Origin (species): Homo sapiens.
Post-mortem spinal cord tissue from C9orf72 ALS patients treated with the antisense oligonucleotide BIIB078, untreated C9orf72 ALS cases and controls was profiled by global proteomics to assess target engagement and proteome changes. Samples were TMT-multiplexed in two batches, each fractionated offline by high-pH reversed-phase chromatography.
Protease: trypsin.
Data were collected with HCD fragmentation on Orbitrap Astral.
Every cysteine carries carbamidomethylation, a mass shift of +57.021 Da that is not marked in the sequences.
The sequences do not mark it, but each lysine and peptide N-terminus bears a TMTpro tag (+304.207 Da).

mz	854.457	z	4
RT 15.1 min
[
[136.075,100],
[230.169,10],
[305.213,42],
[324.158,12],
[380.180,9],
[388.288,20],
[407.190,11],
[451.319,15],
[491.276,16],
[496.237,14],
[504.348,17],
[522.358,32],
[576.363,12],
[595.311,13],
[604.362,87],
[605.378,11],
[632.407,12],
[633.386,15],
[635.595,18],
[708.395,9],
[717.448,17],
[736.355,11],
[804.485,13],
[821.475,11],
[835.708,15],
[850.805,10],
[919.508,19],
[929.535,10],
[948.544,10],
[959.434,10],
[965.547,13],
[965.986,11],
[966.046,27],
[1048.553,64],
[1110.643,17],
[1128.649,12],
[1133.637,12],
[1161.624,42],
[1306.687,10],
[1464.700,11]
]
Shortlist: no reliable match